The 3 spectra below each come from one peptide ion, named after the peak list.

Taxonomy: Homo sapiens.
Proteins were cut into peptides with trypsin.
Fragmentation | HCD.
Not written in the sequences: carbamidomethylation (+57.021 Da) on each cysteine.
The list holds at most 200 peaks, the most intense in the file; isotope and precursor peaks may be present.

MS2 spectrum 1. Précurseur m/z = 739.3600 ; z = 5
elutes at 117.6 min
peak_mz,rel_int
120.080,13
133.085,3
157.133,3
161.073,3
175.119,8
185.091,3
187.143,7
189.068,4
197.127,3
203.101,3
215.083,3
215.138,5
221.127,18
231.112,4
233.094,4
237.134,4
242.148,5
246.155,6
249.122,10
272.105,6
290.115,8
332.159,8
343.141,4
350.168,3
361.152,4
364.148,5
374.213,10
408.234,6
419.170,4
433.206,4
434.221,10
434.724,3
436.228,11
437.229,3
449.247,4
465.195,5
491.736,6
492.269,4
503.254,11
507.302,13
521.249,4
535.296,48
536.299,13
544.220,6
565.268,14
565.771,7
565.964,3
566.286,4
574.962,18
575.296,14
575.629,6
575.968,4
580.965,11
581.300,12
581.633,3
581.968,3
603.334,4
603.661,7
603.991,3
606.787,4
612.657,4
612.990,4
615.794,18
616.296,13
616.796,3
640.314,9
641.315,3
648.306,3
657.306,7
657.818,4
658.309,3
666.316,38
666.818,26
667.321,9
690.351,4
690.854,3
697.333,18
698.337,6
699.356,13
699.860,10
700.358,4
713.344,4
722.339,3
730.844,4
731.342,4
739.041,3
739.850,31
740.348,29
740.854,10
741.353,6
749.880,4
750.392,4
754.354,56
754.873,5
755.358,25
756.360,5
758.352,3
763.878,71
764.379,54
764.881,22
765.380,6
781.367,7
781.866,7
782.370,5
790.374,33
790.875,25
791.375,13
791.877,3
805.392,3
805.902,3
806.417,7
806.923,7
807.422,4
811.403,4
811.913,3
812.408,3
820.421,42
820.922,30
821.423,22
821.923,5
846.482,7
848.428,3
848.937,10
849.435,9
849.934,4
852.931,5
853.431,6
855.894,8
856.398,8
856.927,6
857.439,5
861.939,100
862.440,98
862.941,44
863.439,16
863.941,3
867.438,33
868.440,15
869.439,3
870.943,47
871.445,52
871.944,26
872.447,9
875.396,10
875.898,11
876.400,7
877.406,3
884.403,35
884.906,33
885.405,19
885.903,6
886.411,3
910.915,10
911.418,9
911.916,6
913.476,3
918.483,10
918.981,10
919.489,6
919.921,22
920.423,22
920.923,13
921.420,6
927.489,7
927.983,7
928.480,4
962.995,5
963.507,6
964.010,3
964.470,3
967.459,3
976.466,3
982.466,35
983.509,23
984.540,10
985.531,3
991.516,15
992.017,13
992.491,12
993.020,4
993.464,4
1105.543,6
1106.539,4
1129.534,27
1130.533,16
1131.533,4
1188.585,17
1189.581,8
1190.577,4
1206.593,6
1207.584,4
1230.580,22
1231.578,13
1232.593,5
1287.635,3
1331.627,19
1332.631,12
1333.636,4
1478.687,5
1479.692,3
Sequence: LGQHVPTLHPTSEELTIAGMTFTTFDLGGHEQAR via the M+1 peak
Estimated probability: 90%
Close rivals: none
Source protein: Small COPII coat GTPase SAR1A (SAR1A, Q9NR31)
Protein's organism: Homo sapiens
Order not fixed by the main ion series: L1-H4, P6-L8, P10-E13
Labelled peaks: 175.12 y1, 246.16 y2, 374.21 y3, 503.25 y4, 640.31 y5, 697.33 y6, 754.35 y7, 867.44 y8, 434.22 y8++, 982.47 y9, 491.74 y9++, 1129.53 y10, 565.27 y10++, 1230.58 y11, 615.79 y11++, 1331.63 y12, 666.32 y12++, 1478.69 y13, 790.37 y14++, 855.89 y15++, 884.40 y16++, 919.92 y17++, 976.47 y18++, 436.23 b4, 535.30 b5, 846.48 b8, 492.27 b9++, 699.36 b13++, 763.88 b14++, 820.42 b15++, 870.94 b16++, 580.97 b16+++, 927.49 b17++, 991.52 b19++, 606.79 y11-H2O++, 657.31 y12-H2O++, 730.84 y13-H2O++, 781.37 y14-H2O++, 875.40 y16-H2O++, 910.92 y17-H2O++, 967.46 y18-H2O++, 690.35 b13-H2O++, 754.87 b14-H2O++, 861.94 b16-H2O++, 918.48 b17-H2O++, 408.23 a4, 507.30 a5, 161.07 GM-CO internal, 185.09 TT-H2O internal, 187.14 TL-CO internal, 189.07 GM internal, 197.13 VP internal, 203.10 TT internal, 215.08 MT-H2O internal, 215.14 TL internal, 221.13 TF-CO internal, 231.11 TF-H2O internal, 233.09 MT internal, 237.13 HV internal, 242.15 IAG internal, 249.12 TF internal, 272.11 GMT-H2O internal, 290.12 GMT internal, 332.16 TFT-H2O internal, 350.17 TFT internal, 361.15 AGMT internal, 364.15 TFD internal, 433.21 FDLG internal, 449.25 PTLH internal, 465.20 TTFD internal, 544.22 PTSEE internal, 120.08 imm F, 434.72 y8++ iso1, 437.23 b4 iso1, 536.30 b5 iso1, 565.77 y10++ iso1, 581.30 b16+++ iso1, 581.63 b16+++ iso2, 581.97 b16+++ iso3, 616.30 y11++ iso1, 616.80 y11++ iso2, 641.32 y5 iso1, 666.82 y12++ iso1, 667.32 y12++ iso2, 690.85 b13-H2O++ iso1, 698.34 y6 iso1, 699.86 b13++ iso1, 700.36 b13++ iso2, 731.34 y13-H2O++ iso1, 755.36 y7 iso1, 756.36 y7 iso2, 764.38 b14++ iso1, 764.88 b14++ iso2, 765.38 b14++ iso3, 781.87 y14-H2O++ iso1, 782.37 y14-H2O++ iso2, 790.88 y14++ iso1, 791.38 y14++ iso2, 791.88 y14++ iso3, 820.92 b15++ iso1, 821.42 b15++ iso2, 821.92 b15++ iso3, 856.40 y15++ iso1, 862.44 b16-H2O++ iso1, 862.94 b16-H2O++ iso2, 863.44 b16-H2O++ iso3, 868.44 y8 iso1, 869.44 y8 iso2, 871.45 b16++ iso1, 871.94 b16++ iso2, 872.45 b16++ iso3, 875.90 y16-H2O++ iso1, 876.40 y16-H2O++ iso2, 884.91 y16++ iso1, 885.41 y16++ iso2, 885.90 y16++ iso3, 911.42 y17-H2O++ iso1, 911.92 y17-H2O++ iso2, 918.98 b17-H2O++ iso1, 919.49 b17-H2O++ iso2, 920.42 y17++ iso1, 920.92 y17++ iso2, 921.42 y17++ iso3, 927.98 b17++ iso1, 928.48 b17++ iso2, 992.02 b19++ iso1, 1130.53 y10 iso1, 1131.53 y10 iso2, 1231.58 y11 iso1, 1332.63 y12 iso1, 1333.64 y12 iso2, 1479.69 y13 iso1

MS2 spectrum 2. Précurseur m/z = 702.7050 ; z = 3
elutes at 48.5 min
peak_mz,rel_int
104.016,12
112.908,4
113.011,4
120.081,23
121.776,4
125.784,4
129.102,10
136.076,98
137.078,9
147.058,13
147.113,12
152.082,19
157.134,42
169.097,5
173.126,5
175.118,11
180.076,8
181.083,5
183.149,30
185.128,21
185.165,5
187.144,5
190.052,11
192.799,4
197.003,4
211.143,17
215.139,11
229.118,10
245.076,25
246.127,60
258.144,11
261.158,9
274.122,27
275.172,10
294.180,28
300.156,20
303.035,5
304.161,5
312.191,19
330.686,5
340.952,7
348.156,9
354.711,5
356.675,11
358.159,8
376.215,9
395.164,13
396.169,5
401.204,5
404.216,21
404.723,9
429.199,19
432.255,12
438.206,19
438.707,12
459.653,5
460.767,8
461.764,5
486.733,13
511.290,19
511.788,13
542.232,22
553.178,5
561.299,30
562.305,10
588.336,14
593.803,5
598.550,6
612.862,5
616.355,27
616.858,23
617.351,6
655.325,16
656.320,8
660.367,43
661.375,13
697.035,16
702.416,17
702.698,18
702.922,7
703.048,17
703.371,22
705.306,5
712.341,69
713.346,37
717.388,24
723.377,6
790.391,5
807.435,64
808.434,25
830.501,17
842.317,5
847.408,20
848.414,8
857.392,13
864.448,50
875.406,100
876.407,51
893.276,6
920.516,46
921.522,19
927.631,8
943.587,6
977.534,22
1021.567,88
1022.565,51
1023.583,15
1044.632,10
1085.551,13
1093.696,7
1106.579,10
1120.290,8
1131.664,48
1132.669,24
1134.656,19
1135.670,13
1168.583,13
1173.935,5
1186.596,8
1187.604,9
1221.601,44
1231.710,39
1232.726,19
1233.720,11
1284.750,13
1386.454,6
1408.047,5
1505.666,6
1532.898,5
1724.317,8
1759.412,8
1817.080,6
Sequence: (+42.01)-HSQFIGYPITLFVEKER
Estimated probability: 99%
Close rivals: none
Error: -0.7 ppm
Source protein: Heat shock protein HSP 90-alpha (HSP90AA1, P07900)
Protein's organism: Homo sapiens
Order not fixed by the main ion series: S2-Q3
Labelled peaks: 175.12 y1, 304.16 y2, 432.26 y3, 561.30 y4, 660.37 y5, 330.69 y5++, 807.44 y6, 404.22 y6++, 920.52 y7, 460.77 y7++, 1021.57 y8, 511.29 y8++, 1134.66 y9, 1231.71 y10, 616.36 y10++, 180.08 b1, 395.16 b3, 542.23 b4, 655.33 b5, 712.34 b6, 356.68 b6++, 875.41 b7, 438.21 b7++, 486.73 b8++, 1085.55 b9, 1186.60 b10, 593.80 b10++, 717.39 y12-H2O++, 348.16 b6-NH3++, 857.39 b7-H2O, 429.20 b7-H2O++, 1168.58 b10-H2O, 152.08 a1, 847.41 a7, 697.04 p-NH3+++, 183.15 PI-CO internal, 187.14 IT-CO internal, 211.14 PI internal, 215.14 IT internal, 229.12 VE internal, 258.14 EK internal, 261.16 FI internal, 294.18 PIT-H2O internal, 312.19 PIT internal, 120.08 imm F, 136.08 imm Y, 137.08 imm Y iso1, 396.17 b3 iso1, 438.71 b7++ iso1, 511.79 y8++ iso1, 562.31 y4 iso1, 616.86 y10++ iso1, 661.38 y5 iso1, 713.35 b6 iso1, 808.43 y6 iso1, 848.41 a7 iso1, 876.41 b7 iso1, 921.52 y7 iso1, 1022.57 y8 iso1, 1187.60 b10 iso1

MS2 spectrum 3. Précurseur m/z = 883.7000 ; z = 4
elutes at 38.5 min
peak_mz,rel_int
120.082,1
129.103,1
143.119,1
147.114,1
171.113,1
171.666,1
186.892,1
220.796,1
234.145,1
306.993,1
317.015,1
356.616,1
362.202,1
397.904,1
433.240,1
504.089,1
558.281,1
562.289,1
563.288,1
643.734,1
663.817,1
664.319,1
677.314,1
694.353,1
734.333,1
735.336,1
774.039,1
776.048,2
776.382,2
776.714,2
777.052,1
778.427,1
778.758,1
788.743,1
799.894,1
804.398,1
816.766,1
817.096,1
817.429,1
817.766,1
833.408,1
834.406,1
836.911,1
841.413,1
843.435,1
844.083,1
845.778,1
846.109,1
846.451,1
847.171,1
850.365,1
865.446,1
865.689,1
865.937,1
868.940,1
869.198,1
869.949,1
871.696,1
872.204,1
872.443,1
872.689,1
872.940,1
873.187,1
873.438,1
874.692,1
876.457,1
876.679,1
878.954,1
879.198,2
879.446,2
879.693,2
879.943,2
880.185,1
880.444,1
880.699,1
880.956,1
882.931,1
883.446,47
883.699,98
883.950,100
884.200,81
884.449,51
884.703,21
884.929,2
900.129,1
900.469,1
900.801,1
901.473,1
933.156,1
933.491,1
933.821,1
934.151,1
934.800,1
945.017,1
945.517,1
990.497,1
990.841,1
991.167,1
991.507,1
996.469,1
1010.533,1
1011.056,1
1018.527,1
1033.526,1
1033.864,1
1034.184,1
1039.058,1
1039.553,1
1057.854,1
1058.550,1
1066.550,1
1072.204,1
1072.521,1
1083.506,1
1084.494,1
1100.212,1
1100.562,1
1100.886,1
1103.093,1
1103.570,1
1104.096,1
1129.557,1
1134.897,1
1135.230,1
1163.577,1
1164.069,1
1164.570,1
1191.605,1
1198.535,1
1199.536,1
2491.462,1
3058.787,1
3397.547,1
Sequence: AVFPSIVGRPRHQGVMVGMGQKDSYVGDEAQSK via the M+1 peak
Estimated probability: 90%
Close rivals: none
Order not fixed by the main ion series: F3-G18
Labelled peaks: 147.11 y1, 234.15 y2, 362.20 y3, 433.24 y4, 562.29 y5, 677.31 y6, 734.33 y7, 833.41 y8, 996.47 y9, 1083.51 y10, 1198.54 y11, 663.82 y12++, 865.69 y32++++, 171.11 b2, 945.02 b18++, 1010.53 b19++, 1039.06 b20++, 1103.09 b21++, 778.43 b22+++, 816.77 b23+++, 845.78 b24+++, 900.13 b25+++, 933.16 b26+++, 990.50 b28+++, 1033.53 b29+++, 129.10 y1-H2O, 143.12 a2, 878.95 p-H2O++++, 879.20 p-NH3++++, 883.45 p++++, 120.08 imm F, 563.29 y5 iso1, 664.32 y12++ iso1, 735.34 y7 iso1, 778.76 b22+++ iso1, 817.10 b23+++ iso1, 817.43 b23+++ iso2, 817.77 b23+++ iso3, 834.41 y8 iso1, 846.11 b24+++ iso1, 865.94 y32++++ iso1, 879.45 p-NH3++++ iso1, 879.69 p-NH3++++ iso2, 879.94 p-NH3++++ iso3, 883.70 p++++ iso1, 883.95 p++++ iso2, 884.20 p++++ iso3, 900.47 b25+++ iso1, 900.80 b25+++ iso2, 933.49 b26+++ iso1, 933.82 b26+++ iso2, 934.15 b26+++ iso3, 945.52 b18++ iso1, 1033.86 b29+++ iso1, 1039.55 b20++ iso1, 1199.54 y11 iso1